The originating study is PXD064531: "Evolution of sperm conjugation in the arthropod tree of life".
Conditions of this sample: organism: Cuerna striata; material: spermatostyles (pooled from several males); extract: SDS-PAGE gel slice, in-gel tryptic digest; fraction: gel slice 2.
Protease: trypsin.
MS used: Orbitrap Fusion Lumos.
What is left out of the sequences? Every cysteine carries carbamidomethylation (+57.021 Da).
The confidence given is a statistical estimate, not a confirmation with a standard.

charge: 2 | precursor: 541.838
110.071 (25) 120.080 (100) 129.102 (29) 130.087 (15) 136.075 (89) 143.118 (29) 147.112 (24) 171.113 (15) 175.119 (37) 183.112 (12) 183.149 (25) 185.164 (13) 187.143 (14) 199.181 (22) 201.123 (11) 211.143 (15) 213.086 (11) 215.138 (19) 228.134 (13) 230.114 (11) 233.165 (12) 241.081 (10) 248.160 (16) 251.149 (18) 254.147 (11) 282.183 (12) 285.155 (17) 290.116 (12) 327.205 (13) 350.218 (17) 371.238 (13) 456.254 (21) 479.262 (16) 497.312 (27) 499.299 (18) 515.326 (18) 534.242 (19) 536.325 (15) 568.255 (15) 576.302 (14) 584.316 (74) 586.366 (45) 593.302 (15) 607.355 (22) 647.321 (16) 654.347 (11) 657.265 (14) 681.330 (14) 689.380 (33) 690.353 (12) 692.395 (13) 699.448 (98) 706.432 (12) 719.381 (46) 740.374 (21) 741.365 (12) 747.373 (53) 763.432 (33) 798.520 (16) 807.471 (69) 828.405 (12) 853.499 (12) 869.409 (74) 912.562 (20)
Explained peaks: 143.118 [a2+]; 171.113 [b2+]; 175.119 [y1+]; 285.155 [b3+]; 327.205 [int(LNV)]; 497.312 [b5+]; 515.326 [y4+]; 586.366 [y5+]; 699.448 [y6+]; 798.520 [y7+]; 912.562 [y8+]
Likeliest peptide: GLNVLANLLR 0.99
Mods: none
Theoretical neutral mass: 1081.6608 Da
Source protein: 26S proteasome non-ATPase regulatory subunit 5 (g.14069, A0A1B6G2F0)
Location: 22-31
Precursor neutral mass: 1081.661 Da